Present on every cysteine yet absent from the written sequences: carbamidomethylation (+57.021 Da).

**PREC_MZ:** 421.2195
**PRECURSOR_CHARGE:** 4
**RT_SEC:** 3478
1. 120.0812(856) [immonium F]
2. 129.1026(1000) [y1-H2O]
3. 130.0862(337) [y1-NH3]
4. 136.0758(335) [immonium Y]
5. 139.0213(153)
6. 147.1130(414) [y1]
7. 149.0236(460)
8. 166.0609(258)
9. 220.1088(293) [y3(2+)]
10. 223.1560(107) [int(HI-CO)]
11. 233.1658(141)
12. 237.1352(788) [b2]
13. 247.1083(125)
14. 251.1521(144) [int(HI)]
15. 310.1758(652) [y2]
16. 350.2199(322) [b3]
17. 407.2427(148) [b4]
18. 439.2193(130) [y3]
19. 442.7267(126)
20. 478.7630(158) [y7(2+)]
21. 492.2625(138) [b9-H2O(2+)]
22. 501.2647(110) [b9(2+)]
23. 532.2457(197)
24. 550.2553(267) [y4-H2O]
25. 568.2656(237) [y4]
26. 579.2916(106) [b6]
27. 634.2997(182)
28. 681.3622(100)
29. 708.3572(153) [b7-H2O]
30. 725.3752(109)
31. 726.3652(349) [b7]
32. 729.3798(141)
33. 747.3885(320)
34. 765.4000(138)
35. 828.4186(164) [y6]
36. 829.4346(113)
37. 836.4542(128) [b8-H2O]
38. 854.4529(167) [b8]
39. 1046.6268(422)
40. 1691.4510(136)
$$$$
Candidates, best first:
1) VHIGDGFKFLEEYK (prob. 99%)
Modifications: none
Calculated monoisotopic mass: 1680.8512 Da
Precursor error: -1.3 ppm
Cleavages seen: 11 of 13
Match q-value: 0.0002
Organism: Candida albicans

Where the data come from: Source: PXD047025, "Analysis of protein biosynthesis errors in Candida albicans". Sample species: Candida albicans. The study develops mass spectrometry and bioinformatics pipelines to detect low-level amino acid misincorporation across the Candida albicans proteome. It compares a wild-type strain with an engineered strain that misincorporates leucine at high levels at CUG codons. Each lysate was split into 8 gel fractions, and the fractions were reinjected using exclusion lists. enzyme=trypsin. Run on Q Exactive.